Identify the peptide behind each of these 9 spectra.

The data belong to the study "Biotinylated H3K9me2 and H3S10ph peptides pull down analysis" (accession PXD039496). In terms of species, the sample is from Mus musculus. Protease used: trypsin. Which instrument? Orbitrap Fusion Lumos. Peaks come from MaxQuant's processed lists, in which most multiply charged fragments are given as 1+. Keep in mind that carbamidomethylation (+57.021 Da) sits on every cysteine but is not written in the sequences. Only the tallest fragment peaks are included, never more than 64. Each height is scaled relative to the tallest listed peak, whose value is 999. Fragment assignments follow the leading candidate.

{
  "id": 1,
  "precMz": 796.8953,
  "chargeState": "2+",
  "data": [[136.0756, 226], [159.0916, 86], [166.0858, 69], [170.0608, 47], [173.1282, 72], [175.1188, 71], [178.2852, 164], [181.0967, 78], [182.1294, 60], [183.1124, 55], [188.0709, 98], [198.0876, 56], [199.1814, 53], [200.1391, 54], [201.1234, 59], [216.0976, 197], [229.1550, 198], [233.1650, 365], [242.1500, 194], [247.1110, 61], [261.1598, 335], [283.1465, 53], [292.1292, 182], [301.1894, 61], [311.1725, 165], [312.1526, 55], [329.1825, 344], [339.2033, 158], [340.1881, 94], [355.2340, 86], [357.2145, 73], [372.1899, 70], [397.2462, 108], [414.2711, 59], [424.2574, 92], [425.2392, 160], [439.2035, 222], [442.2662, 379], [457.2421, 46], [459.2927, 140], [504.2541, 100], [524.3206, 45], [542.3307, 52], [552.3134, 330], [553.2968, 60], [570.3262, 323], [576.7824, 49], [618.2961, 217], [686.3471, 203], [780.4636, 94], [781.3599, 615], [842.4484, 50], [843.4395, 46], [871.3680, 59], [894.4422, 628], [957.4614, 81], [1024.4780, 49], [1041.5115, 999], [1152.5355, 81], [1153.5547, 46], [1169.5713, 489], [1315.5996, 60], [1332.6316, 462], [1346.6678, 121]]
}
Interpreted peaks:
y1 175.1188
y4 504.2541
y5 618.2961
y6 781.3599
y7 894.4422
y8 1041.5115
y9 1169.5713
y10 1332.6316
b2 261.1598
y8-NH3 1024.4780
y9-NH3 1152.5355
y10-NH3 1315.5996
a2 233.1650
internal NT-H2O 198.0876
internal NT 216.0976
internal YQ 292.1292
immonium Y 136.0756
Peptide: IFYQFLYNNNTR 99%
Calculated monoisotopic mass: 1591.7783 Da
Organism: Mus musculus
Measured neutral mass: 1591.776 Da

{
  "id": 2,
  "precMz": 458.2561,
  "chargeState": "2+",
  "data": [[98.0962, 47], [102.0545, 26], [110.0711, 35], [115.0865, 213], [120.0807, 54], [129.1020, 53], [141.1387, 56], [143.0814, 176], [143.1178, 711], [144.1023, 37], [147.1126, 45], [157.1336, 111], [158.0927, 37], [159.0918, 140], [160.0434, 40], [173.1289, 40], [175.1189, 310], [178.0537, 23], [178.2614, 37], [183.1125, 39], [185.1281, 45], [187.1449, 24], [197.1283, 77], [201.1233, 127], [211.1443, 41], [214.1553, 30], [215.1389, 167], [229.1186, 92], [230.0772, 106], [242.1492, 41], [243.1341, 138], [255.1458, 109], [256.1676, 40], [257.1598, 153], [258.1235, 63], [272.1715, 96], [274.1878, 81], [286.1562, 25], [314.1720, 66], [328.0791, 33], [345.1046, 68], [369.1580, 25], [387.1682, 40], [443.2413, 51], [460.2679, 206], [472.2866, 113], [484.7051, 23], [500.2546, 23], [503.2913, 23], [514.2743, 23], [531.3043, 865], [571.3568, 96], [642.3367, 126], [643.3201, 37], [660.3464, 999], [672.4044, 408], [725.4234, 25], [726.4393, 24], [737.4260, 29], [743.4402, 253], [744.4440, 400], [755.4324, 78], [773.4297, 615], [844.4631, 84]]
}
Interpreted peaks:
y1 175.1189
y2 274.1878
y3 460.2679
y4 531.3043
y5 660.3464
y6 773.4297
y7 844.4631
b2 143.0814
b3 256.1676
y1-NH3 158.0927
y2-NH3 257.1598
y3-NH3 443.2413
y4-NH3 514.2743
y5-NH3 643.3201
a2 115.0865
internal AL-CO 157.1336
internal AL 185.1281
internal LE-CO 215.1389
internal LE 243.1341
internal AW 258.1235
internal WV 286.1562
internal ALE 314.1720
internal EAW-H2O 369.1580
internal EAW 387.1682
immonium E 102.0545
immonium W 159.0918
Peptide: AALEAWVR 99%
Calculated monoisotopic mass: 914.4974 Da
Organism: Mus musculus
Measured neutral mass: 914.498 Da

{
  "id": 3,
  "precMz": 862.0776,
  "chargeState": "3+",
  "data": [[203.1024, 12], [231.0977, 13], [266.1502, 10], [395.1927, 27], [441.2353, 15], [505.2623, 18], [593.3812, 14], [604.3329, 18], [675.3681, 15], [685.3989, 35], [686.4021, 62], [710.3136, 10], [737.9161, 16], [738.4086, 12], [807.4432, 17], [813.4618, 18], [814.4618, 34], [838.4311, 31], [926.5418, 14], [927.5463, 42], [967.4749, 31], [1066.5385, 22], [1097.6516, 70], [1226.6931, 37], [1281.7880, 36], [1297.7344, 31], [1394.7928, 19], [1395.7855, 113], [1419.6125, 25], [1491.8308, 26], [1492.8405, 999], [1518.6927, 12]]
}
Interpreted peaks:
y4 505.2623
y5 604.3329
y6 675.3681
y7 838.4311
y8 967.4749
y9 1066.5385
b12 1419.6125
b12^2+ 710.3136
b13 1518.6927
Peptide: FDLVYHNENGTEVVEYAVTQEK 90%
Calculated monoisotopic mass: 2583.2129 Da
Organism: Mus musculus
Measured neutral mass: 2583.211 Da

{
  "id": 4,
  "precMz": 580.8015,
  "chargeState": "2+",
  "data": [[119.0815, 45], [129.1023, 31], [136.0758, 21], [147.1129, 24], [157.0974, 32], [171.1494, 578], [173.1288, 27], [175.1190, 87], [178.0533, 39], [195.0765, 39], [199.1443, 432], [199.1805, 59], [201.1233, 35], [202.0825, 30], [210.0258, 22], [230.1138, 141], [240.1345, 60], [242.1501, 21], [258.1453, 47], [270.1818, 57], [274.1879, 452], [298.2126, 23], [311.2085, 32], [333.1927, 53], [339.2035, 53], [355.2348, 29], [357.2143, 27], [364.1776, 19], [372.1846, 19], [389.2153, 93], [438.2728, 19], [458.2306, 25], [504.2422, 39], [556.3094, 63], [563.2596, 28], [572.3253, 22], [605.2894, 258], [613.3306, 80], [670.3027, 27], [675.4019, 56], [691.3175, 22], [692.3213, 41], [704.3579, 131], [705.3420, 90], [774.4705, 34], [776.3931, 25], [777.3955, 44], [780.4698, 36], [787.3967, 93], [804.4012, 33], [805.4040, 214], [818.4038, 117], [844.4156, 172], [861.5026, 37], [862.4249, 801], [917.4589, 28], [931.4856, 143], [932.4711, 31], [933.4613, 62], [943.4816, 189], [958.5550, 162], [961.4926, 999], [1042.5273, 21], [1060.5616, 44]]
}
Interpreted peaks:
y1 147.1129
y2 333.1927
y6 818.4038
y7 931.4856
b2 230.1138
y1-H2O 129.1023
y8-NH3 1042.5273
b4-H2O 438.2728
Peptide: TQILNEEWK 90%
Calculated monoisotopic mass: 1159.5873 Da
Organism: Mus musculus
Measured neutral mass: 1159.588 Da

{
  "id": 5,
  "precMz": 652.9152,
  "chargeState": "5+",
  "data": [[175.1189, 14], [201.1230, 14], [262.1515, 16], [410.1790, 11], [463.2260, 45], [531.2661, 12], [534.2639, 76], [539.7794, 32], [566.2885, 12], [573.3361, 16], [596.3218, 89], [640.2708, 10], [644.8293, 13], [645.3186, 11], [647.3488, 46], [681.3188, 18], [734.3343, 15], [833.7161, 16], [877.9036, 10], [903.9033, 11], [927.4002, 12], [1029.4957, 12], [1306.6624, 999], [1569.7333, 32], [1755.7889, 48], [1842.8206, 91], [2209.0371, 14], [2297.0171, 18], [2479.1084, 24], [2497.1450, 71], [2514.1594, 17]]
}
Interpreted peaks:
y1 175.1189
y2 262.1515
y4 463.2260
y5 534.2639
y6 647.3488
b4 410.1790
b6 640.2708
b8 927.4002
b29^3+ 1029.4957
b21-H2O 2297.0171
b23-H2O 2497.1450
Peptide: SGHQETWTPVADFTHHSHTASLSVLASNSR 90%
Calculated monoisotopic mass: 3259.5395 Da
Organism: Mus musculus
Measured neutral mass: 3259.540 Da

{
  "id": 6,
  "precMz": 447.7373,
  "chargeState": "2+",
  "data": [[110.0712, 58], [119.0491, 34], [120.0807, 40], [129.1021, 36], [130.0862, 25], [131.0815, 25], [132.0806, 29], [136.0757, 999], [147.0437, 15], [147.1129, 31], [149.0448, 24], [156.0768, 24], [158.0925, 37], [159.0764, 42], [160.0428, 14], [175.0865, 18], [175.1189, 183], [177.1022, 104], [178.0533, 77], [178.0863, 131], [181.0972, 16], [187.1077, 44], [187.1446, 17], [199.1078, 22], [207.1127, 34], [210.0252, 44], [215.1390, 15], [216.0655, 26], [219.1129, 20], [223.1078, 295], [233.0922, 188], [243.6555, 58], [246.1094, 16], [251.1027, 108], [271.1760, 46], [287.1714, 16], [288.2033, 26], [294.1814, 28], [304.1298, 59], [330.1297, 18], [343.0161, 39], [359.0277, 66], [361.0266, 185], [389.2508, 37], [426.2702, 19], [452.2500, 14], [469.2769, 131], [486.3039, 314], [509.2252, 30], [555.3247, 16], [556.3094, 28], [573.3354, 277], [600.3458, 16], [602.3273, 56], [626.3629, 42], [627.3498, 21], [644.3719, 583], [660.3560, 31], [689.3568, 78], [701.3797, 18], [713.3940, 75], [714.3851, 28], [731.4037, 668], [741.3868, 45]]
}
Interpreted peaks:
y1 175.1189
y2 288.2033
y3 389.2508
y4 486.3039
y4^2+ 243.6555
y5 573.3354
y5^2+ 287.1714
y6 644.3719
y7 731.4037
b2 251.1027
y1-NH3 158.0925
y2-NH3 271.1760
y4-NH3 469.2769
y5-H2O 555.3247
y5-NH3 556.3094
y6-H2O 626.3629
y6-NH3 627.3498
y7-H2O 713.3940
y7-NH3 714.3851
b2-H2O 233.0922
b3-H2O 304.1298
a2 223.1078
internal SA-CO 131.0815
internal SA 159.0764
internal PT-H2O 181.0972
internal TL-CO 187.1446
internal PT 199.1078
internal TL 215.1390
internal SAS 246.1094
immonium Y 136.0757
Peptide: YSASPTLR 99%
Calculated monoisotopic mass: 893.4607 Da
Organism: Mus musculus
Measured neutral mass: 893.460 Da

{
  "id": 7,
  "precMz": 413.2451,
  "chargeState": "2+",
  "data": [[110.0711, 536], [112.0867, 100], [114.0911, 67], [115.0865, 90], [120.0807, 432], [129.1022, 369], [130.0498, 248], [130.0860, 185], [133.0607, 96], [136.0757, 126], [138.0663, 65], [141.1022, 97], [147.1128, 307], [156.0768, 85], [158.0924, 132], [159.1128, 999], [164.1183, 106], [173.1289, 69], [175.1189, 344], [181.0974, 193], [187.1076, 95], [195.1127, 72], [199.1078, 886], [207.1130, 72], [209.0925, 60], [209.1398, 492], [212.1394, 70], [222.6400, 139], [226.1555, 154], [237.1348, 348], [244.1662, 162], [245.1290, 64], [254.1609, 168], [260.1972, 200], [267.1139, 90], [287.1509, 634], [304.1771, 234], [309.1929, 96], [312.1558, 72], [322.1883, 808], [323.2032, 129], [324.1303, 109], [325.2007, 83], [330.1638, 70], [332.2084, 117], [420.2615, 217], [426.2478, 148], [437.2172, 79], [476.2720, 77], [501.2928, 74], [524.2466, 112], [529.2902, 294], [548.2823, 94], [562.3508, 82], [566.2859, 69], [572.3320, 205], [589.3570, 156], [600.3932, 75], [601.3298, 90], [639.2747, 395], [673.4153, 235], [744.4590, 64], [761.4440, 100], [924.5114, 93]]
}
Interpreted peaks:
y1 147.1128
y2 260.1972
y4 476.2720
y5 589.3570
b2 237.1348
y1-H2O 129.1022
y1-NH3 130.0860
y5-NH3 572.3320
b3-H2O 332.2084
b5-H2O 548.2823
a2 209.1398
internal LSE-H2O 312.1558
internal LSE 330.1638
immonium H 110.0711
Peptide: HVLSELK 95%
Calculated monoisotopic mass: 824.4756 Da
Measured neutral mass: 824.476 Da

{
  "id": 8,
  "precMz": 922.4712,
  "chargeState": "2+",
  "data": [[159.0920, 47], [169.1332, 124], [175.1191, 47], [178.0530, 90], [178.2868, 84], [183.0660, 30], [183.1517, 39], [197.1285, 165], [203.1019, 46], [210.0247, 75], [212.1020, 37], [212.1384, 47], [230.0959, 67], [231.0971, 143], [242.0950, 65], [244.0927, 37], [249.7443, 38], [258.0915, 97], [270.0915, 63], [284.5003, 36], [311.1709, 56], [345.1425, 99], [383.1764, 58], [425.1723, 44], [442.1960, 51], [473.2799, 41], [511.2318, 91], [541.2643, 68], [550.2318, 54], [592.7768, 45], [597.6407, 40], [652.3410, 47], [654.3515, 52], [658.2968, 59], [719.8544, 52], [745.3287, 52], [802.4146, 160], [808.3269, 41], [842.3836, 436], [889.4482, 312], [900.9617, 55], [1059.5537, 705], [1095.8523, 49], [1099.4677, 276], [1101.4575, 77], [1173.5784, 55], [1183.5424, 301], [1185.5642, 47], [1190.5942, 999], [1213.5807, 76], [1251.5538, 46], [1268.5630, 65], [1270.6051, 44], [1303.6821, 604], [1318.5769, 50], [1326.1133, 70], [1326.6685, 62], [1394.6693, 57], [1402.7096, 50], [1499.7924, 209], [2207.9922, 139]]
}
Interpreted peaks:
y1 175.1191
y4 473.2799
y7 802.4146
y8 889.4482
y10 1059.5537
y11 1190.5942
y12 1303.6821
y12^2+ 652.3410
y14 1499.7924
b2 231.0971
b3 345.1425
b4 442.1960
b5 541.2643
b6 654.3515
y11-NH3 1173.5784
b4-NH3 425.1723
a2 203.1019
internal PV-CO 169.1332
internal PV 197.1285
internal NP 212.1020
internal EN 244.0927
internal NPV 311.1709
Peptide: TENPVIMGLSSQNGQLR 99%
Calculated monoisotopic mass: 1842.9258 Da
Organism: Mus musculus
Measured neutral mass: 1842.928 Da

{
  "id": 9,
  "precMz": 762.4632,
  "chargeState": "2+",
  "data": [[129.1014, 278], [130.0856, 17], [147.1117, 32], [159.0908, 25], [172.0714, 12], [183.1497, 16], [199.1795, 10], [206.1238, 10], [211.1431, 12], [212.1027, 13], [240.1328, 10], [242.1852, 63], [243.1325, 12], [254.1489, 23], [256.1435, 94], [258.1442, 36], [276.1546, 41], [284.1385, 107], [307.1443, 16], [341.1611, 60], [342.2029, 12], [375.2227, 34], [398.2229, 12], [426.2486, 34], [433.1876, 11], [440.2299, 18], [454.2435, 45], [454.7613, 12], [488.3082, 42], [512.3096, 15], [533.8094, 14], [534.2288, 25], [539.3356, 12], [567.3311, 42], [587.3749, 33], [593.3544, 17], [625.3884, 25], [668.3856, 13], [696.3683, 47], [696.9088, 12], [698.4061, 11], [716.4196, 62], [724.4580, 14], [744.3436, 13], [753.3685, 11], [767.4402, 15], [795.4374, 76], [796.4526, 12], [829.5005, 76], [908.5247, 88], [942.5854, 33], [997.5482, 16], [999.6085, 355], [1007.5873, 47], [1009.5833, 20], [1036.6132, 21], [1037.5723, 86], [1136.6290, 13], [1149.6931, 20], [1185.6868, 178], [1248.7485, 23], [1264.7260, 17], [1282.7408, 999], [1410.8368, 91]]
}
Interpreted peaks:
y1 147.1117
y2 276.1546
y3 375.2227
y4 488.3082
y5 587.3749
y6 716.4196
y7 829.5005
y8 942.5854
y9 999.6085
y10 1185.6868
y10^2+ 593.3544
y11 1282.7408
y12 1410.8368
b2 242.1852
b9 1036.6132
b10 1149.6931
b11 1248.7485
y1-H2O 129.1014
y1-NH3 130.0856
y2-H2O 258.1442
y6-H2O 698.4061
y11-H2O 1264.7260
y12-H2O^2+ 696.9088
internal LE 243.1325
internal PW-CO 256.1435
internal PW 284.1385
internal PWG 341.1611
internal LEV 342.2029
internal PWGL 454.2435
internal PWGLL 567.3311
internal PWGLLE 696.3683
immonium W 159.0908
Peptide: LKPWGLLEVLVEK 99%
Calculated monoisotopic mass: 1522.9123 Da
Organism: Mus musculus
Measured neutral mass: 1522.912 Da